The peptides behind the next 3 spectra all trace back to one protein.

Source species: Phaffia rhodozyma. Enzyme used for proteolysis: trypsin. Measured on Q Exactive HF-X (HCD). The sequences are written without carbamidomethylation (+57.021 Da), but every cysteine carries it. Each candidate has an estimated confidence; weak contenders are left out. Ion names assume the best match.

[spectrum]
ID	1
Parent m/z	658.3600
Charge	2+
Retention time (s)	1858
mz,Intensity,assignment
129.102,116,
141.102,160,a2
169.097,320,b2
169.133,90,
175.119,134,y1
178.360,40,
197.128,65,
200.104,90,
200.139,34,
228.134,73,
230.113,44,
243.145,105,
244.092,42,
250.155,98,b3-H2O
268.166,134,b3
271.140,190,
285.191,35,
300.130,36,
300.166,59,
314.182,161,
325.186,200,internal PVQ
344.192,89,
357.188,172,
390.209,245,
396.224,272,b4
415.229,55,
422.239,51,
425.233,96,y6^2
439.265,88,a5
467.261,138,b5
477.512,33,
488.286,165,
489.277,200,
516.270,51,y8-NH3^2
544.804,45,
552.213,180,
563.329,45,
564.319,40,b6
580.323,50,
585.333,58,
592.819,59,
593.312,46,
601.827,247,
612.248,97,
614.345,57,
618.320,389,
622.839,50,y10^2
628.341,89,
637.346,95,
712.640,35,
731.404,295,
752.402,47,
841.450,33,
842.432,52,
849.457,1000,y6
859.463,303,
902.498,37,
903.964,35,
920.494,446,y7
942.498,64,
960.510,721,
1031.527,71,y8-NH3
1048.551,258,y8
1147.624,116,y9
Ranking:
- APVQAPSTFK(+114.04)R [99%]

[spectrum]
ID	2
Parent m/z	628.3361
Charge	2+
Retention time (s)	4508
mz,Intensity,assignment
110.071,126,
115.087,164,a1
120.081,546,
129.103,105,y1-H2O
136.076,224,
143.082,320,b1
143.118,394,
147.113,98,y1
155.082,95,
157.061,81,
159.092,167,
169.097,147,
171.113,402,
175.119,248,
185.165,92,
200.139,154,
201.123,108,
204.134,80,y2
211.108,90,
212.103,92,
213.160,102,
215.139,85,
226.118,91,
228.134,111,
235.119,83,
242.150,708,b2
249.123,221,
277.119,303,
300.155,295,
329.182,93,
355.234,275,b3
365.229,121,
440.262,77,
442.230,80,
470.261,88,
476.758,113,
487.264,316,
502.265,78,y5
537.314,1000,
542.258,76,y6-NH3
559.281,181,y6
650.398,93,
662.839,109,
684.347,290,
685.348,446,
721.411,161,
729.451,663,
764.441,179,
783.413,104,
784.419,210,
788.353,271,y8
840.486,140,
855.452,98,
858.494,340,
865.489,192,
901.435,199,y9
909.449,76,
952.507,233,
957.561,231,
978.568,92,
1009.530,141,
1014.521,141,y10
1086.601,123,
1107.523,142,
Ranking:
- (+43.01)-VVLLNDGPSNGK [85%]
- other [15%]

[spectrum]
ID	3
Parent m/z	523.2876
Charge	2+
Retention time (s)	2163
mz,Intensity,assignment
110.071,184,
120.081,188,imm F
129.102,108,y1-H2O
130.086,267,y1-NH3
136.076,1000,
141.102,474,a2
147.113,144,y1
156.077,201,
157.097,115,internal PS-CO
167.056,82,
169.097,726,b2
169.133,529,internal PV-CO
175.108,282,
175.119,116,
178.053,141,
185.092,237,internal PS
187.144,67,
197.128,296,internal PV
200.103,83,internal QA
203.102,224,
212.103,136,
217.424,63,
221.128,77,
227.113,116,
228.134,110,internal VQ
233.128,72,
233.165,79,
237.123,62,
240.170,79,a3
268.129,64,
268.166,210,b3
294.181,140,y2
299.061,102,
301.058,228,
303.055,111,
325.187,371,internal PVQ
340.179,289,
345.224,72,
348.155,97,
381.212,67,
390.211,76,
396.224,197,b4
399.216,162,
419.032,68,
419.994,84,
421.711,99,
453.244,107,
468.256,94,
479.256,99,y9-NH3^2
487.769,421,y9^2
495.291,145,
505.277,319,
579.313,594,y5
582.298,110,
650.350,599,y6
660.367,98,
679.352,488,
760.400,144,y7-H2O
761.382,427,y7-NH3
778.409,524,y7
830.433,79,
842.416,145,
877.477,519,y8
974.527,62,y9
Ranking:
- APVQAPSTFK [99%]

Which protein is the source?
Ribosomal protein (A0A0F7SLH7).

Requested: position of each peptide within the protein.
APVQAPSTFK (16-25), APVQAPSTFKR (16-26), VVLLNDGPSNGK (33-44).

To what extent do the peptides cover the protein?
23 out of 156 residues (15%).